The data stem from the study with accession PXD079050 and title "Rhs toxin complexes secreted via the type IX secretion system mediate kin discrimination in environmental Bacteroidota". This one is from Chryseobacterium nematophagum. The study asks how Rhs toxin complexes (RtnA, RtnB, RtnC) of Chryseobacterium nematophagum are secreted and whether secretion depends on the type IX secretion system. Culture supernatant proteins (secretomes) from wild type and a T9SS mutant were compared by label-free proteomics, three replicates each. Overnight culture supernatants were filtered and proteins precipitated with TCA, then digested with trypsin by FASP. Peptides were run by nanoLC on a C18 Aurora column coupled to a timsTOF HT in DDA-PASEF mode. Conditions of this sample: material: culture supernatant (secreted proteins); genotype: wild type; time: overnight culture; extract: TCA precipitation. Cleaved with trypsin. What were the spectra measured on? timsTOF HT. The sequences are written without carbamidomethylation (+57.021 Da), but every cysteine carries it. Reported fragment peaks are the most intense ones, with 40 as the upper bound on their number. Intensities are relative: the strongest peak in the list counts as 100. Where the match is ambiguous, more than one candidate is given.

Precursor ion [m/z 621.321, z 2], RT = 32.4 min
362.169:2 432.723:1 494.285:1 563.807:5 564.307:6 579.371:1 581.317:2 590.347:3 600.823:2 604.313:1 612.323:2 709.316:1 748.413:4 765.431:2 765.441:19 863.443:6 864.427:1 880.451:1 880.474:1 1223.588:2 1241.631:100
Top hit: DFVDGTLYRR
Estimated probability: 90%
Cleavages seen: 4 of 9
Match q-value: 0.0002
Species: Chryseobacterium nematophagum
Neutral mass: 1240.627 Da
Order not fixed by the main ion series: F2-V3, G5-L7, Y8-R10
Assigned peaks: y3 = 494.285, y6 = 765.441, y7 = 880.474, y9 2+ = 563.807, b3 = 362.169, y4-NH3 = 590.347, y6-NH3 = 748.413, y7-NH3 = 863.443, prec-H2O 2+ = 612.323, prec = 1241.631, y9 2+ M+1 = 564.307